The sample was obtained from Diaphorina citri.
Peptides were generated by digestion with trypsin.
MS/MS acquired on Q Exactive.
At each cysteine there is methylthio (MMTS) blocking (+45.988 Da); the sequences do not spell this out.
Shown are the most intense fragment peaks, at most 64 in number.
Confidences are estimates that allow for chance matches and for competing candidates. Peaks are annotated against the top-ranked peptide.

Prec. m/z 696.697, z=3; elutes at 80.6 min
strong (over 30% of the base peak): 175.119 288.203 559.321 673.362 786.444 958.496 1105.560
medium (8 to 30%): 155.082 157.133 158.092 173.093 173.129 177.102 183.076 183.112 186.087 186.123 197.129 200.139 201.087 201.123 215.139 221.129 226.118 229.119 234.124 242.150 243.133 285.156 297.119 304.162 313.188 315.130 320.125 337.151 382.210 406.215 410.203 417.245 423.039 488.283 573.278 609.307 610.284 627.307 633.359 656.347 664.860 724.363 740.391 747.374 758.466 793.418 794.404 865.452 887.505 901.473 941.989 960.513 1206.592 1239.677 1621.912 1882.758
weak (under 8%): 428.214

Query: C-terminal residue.
Arginine, written R.

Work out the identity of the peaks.
958.496 -> y9, 673.362 -> y6, 175.119 -> y1, 1105.560 -> y10, 786.444 -> y7, 559.321 -> y5, 901.473 -> y8, 417.245 -> y3, 488.283 -> y4, 297.119 -> b3-H2O, 610.284 -> b6-NH3, 186.087 -> internal-AN, 158.092 -> y1-NH3, 201.123 -> internal-DI-CO, 183.076 -> b2-H2O, 215.139 -> internal-IE-CO, 243.133 -> internal-IE, 304.162 -> y2, 173.093 -> a2, 410.203 -> b4-H2O, 242.150 -> internal-LQ, 793.418 -> b8-H2O, 201.087 -> b2, 740.391 -> b7, 320.125 -> internal-FGD, 313.188 -> internal-LQA, 627.307 -> b6, 229.119 -> internal-DI, 315.130 -> b3, 794.404 -> b8-NH3, 428.214 -> b4

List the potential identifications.
EANLQALAATFGDINAAIER
Probability: 99%

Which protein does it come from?
Ubiquilin-like protein (LOC103506324, A0A3Q0ILW3), residues 323 to 342.

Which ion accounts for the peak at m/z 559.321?
The ion y5 gives the peak at m/z 559.321; it corresponds to the last 5 residues (AAIER), charge 1+.

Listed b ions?
b2, b3, b4, b6 and b7.